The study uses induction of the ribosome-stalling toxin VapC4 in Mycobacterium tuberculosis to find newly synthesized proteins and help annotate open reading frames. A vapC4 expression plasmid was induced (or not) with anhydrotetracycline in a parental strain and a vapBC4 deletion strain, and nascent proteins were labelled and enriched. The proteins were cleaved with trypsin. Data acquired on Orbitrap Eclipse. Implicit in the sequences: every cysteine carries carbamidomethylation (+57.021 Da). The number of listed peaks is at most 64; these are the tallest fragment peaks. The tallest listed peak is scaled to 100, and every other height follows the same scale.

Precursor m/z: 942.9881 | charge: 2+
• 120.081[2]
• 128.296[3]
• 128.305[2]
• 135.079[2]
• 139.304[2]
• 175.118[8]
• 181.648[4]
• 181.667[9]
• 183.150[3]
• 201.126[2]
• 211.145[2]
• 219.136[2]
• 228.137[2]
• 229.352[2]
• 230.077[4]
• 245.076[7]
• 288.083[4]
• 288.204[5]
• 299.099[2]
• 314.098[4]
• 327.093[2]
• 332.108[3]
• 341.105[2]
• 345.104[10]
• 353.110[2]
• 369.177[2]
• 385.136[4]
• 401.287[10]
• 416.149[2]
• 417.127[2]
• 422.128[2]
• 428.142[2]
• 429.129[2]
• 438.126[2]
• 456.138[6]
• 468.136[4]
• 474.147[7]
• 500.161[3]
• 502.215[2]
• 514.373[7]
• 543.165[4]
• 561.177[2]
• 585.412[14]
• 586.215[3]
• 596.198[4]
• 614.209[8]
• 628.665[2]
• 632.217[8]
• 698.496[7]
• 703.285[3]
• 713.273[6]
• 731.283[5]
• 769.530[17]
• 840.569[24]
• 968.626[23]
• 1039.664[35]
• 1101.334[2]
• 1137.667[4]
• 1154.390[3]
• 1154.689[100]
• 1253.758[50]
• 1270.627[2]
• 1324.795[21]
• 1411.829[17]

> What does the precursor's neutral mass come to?
Taking the proton mass 1.00728 off the m/z and then multiplying by 2 gives 1883.962 Da.

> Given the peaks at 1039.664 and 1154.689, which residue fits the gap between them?
A difference of 115.025 is observed; it matches aspartate (D), residue mass 115.027.

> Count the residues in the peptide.
It contains 19 residues.

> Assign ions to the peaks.
y1 +R: 175.118
y2 +L: 288.204
y3 +L: 401.287
y4 +L: 514.373
y5 +A: 585.412
y6 +L: 698.496
y7 +A: 769.530
y8 +A: 840.569
y9 +Q: 968.626
y10 +A: 1039.664
y11 +D: 1154.689
y12 +V: 1253.758
y13 +A: 1324.795
y14 +S: 1411.829
b3 +GGD: 230.077
b4 +D: 345.104
b5 +E: 474.147
b6 +S: 561.177
b7 +A: 632.217
b8 +V: 731.283
y11-NH3: 1137.667
b4-H2O: 327.093
b5-H2O: 456.138
b6-H2O: 543.165
b7-H2O: 614.209
b8-H2O: 713.273
a8: 703.285
int. DE: 245.076
int. GDD: 288.083
int. DES-H2O: 314.098
int. DES: 332.108
int. GDDE: 417.127

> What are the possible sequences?
GGDDESAVDAQAALALLLR
Assignment confidence: 0.99

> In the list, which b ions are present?
b3, b4, b5, b6, b7 and b8.

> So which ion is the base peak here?
m/z 1154.689 represents y11, namely the last 11 residues (DAQAALALLLR), charge 1+.

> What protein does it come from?
Nuclease SbcCD subunit D (Rv1277, Q50699), residues 392 to 410.

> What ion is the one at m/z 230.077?
The peak at m/z 230.077 is b3: the first 3 residues (GGD), charge 1+.